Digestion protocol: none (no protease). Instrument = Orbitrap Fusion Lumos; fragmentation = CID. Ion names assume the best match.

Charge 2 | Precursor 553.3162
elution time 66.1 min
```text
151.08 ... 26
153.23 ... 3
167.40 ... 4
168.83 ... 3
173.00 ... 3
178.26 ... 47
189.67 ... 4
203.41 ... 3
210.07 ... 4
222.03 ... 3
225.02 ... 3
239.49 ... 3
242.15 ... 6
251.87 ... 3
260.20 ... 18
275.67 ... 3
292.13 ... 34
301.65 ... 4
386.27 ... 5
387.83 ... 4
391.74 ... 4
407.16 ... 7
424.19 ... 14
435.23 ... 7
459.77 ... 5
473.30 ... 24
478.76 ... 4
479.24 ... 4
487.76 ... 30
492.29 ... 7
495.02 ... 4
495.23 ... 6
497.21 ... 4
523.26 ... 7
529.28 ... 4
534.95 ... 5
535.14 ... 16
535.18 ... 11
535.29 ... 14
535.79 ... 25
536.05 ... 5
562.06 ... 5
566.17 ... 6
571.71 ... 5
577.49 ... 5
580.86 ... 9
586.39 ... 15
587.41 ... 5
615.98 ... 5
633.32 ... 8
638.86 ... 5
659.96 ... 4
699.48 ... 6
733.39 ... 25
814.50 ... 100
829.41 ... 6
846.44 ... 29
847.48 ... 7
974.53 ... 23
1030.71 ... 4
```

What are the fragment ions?
y7 (814.50), b2 (292.13), b8^2 (487.76), b7 (846.44), y4 (473.30), b8 (974.53), y2 (260.20), y5 (586.39), b5 (633.32), b3 (407.16), y6 (699.48), b7-17 (829.41)

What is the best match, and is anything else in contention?
YQDLLNVKL (almost certain)

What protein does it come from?
Glial fibrillary acidic protein (GFAP, P14136), residues 349 to 357.